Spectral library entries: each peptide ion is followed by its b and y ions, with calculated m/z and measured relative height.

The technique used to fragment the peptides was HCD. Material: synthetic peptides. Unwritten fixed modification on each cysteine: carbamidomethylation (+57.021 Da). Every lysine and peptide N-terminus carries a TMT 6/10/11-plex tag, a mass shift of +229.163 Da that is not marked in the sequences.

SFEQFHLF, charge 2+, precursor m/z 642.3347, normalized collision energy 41
166.086 2 y1
279.170 1 y2
317.202 7 b1
416.229 2 y3
464.271 17 b2
503.253 1 b6 2+
593.313 54 b3
721.372 100 b4
868.440 36 b5

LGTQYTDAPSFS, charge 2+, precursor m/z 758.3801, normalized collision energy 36
253.118 12 y2
340.150 2 y3
343.254 8 b1
400.276 5 b2
437.203 14 y4
501.323 10 b3
629.382 46 b4
792.445 19 b5
893.493 9 b6
1008.520 100 b7
1079.557 35 b8
1176.610 1 b9
1263.642 3 b10

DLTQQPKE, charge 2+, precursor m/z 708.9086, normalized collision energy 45
345.197 100 b1
458.281 27 b2
505.318 8 y2
559.329 21 b3
602.371 40 y3
687.387 18 b4
730.430 2 y4
815.446 10 b5
858.488 1 y5
959.536 2 y6